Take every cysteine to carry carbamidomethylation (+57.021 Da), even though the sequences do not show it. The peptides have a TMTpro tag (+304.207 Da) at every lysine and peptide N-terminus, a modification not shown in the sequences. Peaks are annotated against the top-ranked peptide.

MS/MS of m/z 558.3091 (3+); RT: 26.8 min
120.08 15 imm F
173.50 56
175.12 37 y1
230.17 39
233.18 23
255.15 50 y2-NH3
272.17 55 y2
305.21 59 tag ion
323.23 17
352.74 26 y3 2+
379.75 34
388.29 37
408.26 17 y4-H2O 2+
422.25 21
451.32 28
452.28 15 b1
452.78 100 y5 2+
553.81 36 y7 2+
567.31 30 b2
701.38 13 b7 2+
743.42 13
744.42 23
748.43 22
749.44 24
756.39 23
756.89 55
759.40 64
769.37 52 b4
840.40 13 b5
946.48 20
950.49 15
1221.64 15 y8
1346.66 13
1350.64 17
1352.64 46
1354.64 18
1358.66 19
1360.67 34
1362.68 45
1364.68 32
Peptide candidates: {"FDSDAEKPR": "99%"}
Elemental formula: C61[13C]14H119N15[15N]4O23; Share of listed intensity explained: 42%; Cleavages seen: 7 of 8

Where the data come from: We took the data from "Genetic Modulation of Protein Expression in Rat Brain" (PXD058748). This sample is of Rattus norvegicus origin. Conditions of this sample: material: whole brain. The proteins had been digested by trypsin. Fragment spectra were generated by HCD and measured on Orbitrap Fusion.